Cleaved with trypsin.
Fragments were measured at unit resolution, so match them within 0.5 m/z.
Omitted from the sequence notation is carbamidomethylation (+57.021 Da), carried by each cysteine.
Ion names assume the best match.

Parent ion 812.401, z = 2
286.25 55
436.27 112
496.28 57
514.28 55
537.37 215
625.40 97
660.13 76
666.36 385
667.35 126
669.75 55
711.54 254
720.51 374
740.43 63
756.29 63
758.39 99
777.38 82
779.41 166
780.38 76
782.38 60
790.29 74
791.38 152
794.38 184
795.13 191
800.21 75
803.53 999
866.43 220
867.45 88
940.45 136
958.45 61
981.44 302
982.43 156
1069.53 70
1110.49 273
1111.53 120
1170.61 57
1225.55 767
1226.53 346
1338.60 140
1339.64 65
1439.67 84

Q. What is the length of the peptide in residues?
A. It contains 15 residues.

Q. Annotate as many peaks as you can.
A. 436.27 (y4); 537.37 (y5); 666.36 (y6); 779.41 (y7); 866.43 (y8); 981.44 (y9); 1110.49 (y10); 1225.55 (y11); 1338.60 (y12); 669.75 (y12++); 1439.67 (y13); 720.51 (y13++); 286.25 (b3); 514.28 (b5); 758.39 (b7); 958.45 (b9); 711.54 (y13-H2O++); 496.28 (b5-H2O); 625.40 (b6-H2O); 740.43 (b7-H2O); 940.45 (b9-H2O); 1069.53 (b10-H2O); 1170.61 (b11-H2O); 803.53 (precursor-H2O++); 667.35 (y6 iso1); 780.38 (y7 iso1); 867.45 (y8 iso1); 982.43 (y9 iso1); 1111.53 (y10 iso1); 1226.53 (y11 iso1); 1339.64 (y12 iso1)

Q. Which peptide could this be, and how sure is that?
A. LATIDEDSIETTTSK
Certainty: 99%

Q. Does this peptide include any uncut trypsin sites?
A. None were missed.

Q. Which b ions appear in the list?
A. b3, b5, b7 and b9.

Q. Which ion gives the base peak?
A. At m/z 803.53 the ion is precursor-H2O++, which denotes the whole peptide after loss of water.

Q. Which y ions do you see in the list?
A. y4, y5, y6, y7, y8, y9, y10, y11, y12 and y13.